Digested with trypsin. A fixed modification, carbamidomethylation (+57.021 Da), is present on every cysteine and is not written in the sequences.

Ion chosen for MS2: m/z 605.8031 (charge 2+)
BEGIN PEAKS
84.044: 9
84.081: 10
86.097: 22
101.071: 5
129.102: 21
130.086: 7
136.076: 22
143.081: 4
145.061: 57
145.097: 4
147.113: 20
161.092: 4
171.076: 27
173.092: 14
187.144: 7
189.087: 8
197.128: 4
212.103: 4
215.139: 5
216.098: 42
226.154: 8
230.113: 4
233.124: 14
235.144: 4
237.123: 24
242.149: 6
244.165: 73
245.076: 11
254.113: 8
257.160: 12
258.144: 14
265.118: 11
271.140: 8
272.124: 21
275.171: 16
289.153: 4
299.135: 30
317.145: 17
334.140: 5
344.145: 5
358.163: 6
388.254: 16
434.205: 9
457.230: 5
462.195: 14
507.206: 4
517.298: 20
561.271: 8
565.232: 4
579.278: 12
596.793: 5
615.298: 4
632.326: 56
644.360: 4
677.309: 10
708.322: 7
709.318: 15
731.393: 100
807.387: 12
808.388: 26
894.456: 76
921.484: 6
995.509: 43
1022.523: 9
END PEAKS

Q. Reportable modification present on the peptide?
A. No.

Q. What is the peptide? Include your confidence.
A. SGATYVDELQK
Estimated confidence: very high, 99%
Competing matches: none

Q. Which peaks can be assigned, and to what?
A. y6 at 731.393, y7 at 894.456, b2 at 145.061, y5 at 632.326, y8 at 995.509, b3 at 216.098, b4-H2O at 299.135, TY-CO internal at 237.123, immonium Y at 136.076, immonium L/I at 86.097, y1-H2O at 129.102, y4 at 517.298, y1 at 147.113, b4 at 317.145, y2 at 275.171, y3 at 388.254, AT internal at 173.092, y2-NH3 at 258.144, b5-H2O at 462.195, y2-H2O at 257.160, b6 at 579.278, DE internal at 245.076, TY internal at 265.118, immonium K-NH3 at 84.081, immonium E-H2O at 84.044, b6-H2O at 561.271, y1-NH3 at 130.086, DEL internal at 358.163, LQ internal at 242.149, VDEL internal at 457.230, prec-H2O++ at 596.793, immonium Q at 101.071, VDE internal at 344.145, GAT internal at 230.113, YVDE internal at 507.206, AT-CO internal at 145.097, a4 at 289.153, GAT-H2O internal at 212.103, y5-NH3 at 615.298

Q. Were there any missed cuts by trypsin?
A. No missed sites.